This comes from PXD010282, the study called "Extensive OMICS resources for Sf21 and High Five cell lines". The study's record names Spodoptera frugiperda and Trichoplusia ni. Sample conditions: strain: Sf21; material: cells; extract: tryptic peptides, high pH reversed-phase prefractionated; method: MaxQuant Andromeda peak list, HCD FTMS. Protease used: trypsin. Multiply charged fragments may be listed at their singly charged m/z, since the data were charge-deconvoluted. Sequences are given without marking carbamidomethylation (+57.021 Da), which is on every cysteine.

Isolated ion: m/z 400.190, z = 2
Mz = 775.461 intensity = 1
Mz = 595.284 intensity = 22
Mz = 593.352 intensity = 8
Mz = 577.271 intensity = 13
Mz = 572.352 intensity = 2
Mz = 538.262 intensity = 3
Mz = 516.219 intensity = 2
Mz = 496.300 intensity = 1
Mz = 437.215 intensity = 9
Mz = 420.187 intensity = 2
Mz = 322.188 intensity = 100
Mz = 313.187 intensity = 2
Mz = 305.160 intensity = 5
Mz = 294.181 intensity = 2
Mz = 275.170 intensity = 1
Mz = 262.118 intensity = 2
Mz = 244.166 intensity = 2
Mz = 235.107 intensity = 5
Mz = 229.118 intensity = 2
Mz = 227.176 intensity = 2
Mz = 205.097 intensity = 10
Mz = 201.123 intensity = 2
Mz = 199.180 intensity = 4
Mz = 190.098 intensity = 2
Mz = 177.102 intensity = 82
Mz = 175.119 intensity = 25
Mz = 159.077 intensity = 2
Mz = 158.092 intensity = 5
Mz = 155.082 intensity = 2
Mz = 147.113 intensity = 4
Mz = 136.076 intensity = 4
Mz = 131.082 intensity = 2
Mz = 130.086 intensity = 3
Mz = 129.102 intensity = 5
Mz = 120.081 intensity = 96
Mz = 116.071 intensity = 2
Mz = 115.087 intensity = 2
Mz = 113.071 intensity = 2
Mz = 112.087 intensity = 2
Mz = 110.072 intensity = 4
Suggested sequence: GFGTN[Deamidated]FR
Confidence: 99%
Modified residues: deamidation on N5; Formula: C36H50N10O11; Monoisotopic mass: 798.3661 Da; Bond coverage: 5 of 6; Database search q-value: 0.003
Identified fragments:
mz,ion
175.119,y1
322.188,y2
437.215,y3
538.262,y4
595.284,y5
205.097,b2
262.118,b3
158.092,y1-NH3
305.160,y2-NH3
420.187,y3-NH3
577.271,y5-H2O
177.102,a2
131.082,int. GT-CO
159.077,int. GT
112.087,imm. R-NH3
120.081,imm. F